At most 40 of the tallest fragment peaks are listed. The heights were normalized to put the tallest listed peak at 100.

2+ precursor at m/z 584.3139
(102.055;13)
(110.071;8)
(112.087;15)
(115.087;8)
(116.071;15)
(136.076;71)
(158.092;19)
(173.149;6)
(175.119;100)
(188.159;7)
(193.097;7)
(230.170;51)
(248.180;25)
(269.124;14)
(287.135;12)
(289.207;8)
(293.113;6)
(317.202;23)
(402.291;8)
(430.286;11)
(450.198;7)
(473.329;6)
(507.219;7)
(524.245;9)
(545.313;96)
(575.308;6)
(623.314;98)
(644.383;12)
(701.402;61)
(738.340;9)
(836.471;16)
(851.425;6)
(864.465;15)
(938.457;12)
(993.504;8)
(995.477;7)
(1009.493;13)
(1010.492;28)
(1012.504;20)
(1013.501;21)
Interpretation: [TMT6plex]-SIDVGYER, confident
Mods: a TMT 6/10/11-plex tag on the N-terminus; Explained intensity: 78%; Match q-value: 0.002; From protein: Actin-related protein 3 (Actr3, Q99JY9); Residues: 268-275; Precursor neutral mass: 1166.613 Da
Annotation:
ion	m/z
y1 +R	175.119
y4 +GYE	524.245
y5 +V	623.314
y6 +D	738.340
y7 +I	851.425
b1 +[TMT6plex]-S	317.202
b2 +I	430.286
b3 +D	545.313
b4 +V	644.383
b5 +G	701.402
b6 +Y	864.465
b7 +E	993.504
y1-NH3	158.092
y2-NH3	287.135
y3-NH3	450.198
y4-NH3	507.219
a1	289.207
a2	402.291
a6	836.471
precursor-H2O^2	575.308
YE internal	293.113
imm(E)	102.055
imm(R-NH3)	112.087
imm(Y)	136.076
whole tag	230.170

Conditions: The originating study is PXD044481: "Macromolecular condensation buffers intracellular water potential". The biological source of the sample is Mus musculus. Sample details: material: primary lung fibroblasts; tmt channels: control, hypoosmotic, hyperosmotic, low temperature, high temperature (duplicates) mixed in one run. The proteins underwent trypsin digestion. Mass spectrometer: Q Exactive. Fragmentation method: HCD.